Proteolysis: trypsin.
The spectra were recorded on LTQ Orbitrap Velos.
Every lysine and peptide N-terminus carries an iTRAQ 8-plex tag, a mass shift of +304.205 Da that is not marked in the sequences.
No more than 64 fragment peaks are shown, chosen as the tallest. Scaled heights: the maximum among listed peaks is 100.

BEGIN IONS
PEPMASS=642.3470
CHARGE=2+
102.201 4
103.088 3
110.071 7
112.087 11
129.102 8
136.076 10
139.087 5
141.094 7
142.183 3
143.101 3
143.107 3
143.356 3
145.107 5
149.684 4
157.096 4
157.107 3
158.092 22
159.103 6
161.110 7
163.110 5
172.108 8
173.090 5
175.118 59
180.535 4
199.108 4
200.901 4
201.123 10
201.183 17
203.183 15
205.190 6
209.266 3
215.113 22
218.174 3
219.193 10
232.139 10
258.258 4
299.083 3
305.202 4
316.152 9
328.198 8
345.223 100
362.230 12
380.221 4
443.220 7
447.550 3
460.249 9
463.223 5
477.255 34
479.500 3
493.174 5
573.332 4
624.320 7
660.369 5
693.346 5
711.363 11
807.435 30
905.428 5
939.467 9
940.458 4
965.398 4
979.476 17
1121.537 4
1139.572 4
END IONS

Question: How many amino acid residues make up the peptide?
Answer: Residues: 9.

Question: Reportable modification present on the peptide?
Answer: No modification to report.

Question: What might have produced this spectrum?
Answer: GDFSIDLGR (0.99)

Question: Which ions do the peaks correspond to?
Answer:
112.087 immonium R-NH3
157.107 y1-H2O+
158.092 y1-NH3+
175.118 y1+
201.123 internal SI
215.113 y2-NH3+
232.139 y2+
328.198 y3-NH3+
345.223 y3+
362.230 b1+
443.220 y4-NH3+
460.249 y4+
477.255 b2+
573.332 y5+
624.320 b3+
660.369 y6+
693.346 b4-H2O+
711.363 b4+
807.435 y7+
905.428 y8-NH3+
939.467 b6+